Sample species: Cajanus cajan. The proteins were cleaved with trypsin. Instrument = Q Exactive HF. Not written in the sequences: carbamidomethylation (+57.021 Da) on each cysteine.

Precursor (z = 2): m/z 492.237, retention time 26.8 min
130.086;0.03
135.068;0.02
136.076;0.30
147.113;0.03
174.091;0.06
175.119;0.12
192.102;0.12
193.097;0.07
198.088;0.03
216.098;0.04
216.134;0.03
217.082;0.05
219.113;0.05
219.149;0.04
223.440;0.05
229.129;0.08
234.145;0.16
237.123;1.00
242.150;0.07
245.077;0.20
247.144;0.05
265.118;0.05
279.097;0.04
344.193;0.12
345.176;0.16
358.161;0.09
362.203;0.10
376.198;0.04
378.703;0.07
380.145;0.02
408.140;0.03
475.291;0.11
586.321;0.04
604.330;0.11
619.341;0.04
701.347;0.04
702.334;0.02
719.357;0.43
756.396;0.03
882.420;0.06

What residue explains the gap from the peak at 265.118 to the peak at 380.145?
The gap comes to 115.027. The residue that fits is aspartate (D), residue mass 115.027.

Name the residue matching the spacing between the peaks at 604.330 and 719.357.
The gap comes to 115.027. The residue that fits is aspartate (D), residue mass 115.027.

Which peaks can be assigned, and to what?
m/z 237.12: a2
m/z 719.36: y6
m/z 136.08: immonium Y
m/z 245.08: internal-DE
m/z 345.18: y3-NH3
m/z 234.15: y2
m/z 344.19: y3-H2O
m/z 604.33: y5
m/z 475.29: y4
m/z 362.20: y3
m/z 358.16: internal-DEI
m/z 242.15: internal-IQ
m/z 882.42: y7
m/z 265.12: b2
m/z 217.08: internal-DE-CO
m/z 279.10: internal-YD
m/z 216.10: internal-QS
m/z 586.32: y5-H2O
m/z 701.35: y6-H2O
m/z 147.11: y1
m/z 216.13: y2-H2O
m/z 130.09: y1-NH3
m/z 408.14: internal-YDE
m/z 198.09: internal-QS-H2O
m/z 380.15: b3
m/z 702.33: y6-NH3

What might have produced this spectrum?
TYDEIQSK [99%]

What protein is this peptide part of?
Oxygen-evolving enhancer protein 1, chloroplastic (KK1_032942, A0A151RSK5), residues 90 to 97; number of other genes with the same peptide: 1.

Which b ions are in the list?
b2 and b3.

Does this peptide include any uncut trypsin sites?
There are none.

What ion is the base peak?
The ion observed at m/z 237.123 is a2. It represents the first 2 residues (TY), charge 1+, minus CO.